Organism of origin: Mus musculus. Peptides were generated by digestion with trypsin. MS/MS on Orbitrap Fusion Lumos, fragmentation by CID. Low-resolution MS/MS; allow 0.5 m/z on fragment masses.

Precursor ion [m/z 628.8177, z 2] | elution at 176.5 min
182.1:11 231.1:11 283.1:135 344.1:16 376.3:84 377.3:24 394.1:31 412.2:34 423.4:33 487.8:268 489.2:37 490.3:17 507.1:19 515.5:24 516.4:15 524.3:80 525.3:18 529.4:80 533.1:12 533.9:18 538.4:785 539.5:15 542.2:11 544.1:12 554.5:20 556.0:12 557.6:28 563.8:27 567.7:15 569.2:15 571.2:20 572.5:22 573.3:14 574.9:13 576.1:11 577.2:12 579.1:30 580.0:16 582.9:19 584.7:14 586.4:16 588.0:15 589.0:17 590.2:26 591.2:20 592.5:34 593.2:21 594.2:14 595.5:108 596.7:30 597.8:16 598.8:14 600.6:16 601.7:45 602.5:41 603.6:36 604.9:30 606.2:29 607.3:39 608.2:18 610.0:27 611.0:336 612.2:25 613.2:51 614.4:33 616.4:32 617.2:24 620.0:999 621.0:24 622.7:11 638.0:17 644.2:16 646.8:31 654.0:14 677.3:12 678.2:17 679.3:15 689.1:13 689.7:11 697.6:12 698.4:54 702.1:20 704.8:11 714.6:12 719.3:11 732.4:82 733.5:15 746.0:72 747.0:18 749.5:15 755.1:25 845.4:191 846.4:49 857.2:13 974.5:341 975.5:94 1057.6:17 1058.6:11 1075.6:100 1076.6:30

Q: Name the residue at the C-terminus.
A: That is tyrosine (Y).

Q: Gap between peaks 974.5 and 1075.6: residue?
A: It works out to 101.1, which fits threonine (T) (residue mass 101.0).

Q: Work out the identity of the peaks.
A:
y2 283.1
y3 412.2
b4 732.4
b5 845.4
b6 974.5
b7 1075.6
y3-18 394.1
p-18^2 620.0
b4 isotope 733.5
b5 isotope 846.4
b6 isotope 975.5
b7 isotope 1076.6

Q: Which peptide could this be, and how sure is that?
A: [TMT6plex]-LEMEIETY (confidence 0.98)